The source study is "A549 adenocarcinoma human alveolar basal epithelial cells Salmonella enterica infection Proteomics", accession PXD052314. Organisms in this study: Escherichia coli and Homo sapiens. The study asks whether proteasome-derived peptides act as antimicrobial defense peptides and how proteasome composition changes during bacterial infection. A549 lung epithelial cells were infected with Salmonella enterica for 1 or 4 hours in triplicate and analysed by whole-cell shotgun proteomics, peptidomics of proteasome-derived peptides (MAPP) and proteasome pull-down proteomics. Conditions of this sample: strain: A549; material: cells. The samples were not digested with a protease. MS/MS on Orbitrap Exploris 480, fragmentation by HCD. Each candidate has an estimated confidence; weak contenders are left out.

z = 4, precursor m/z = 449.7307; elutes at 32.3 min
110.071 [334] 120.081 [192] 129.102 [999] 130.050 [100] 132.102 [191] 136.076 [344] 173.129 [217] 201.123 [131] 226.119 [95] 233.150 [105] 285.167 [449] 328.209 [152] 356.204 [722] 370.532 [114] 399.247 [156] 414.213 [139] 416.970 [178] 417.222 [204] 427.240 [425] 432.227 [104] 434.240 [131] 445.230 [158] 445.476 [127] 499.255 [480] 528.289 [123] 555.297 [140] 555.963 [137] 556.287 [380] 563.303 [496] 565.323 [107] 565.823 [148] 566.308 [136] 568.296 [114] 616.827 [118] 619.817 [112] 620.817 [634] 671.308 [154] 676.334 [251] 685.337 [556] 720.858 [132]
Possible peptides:
#1 RQAAEDKSWRVRYM - almost certain, 99%
Modified residues: none
Formula: C77H122N26O22S
Calculated mass: 1794.8948 Da
Stretches of unproven order: R1-Q2, S8-R10, V11-M14
Interpreted peaks:
* 568.296 = y_4
* 499.255 = y_7^2 +SWR
* 563.303 = y_8^2 +K
* 620.817 = y_9^2 +D
* 414.213 = y_9^3
* 685.337 = y_10^2 +E
* 720.858 = y_11^2 +A
* 285.167 = b_2 +RQ
* 356.204 = b_3 +A
* 427.240 = b_4 +A
* 556.287 = b_5 +E
* 671.308 = b_6 +D
* 676.334 = y_10-18^2
* 328.209 = a_3
* 399.247 = a_4
* 528.289 = a_5
* 445.230 = precursor-18^4
* 445.476 = precursor-17^4
* 136.076 = Imm-Y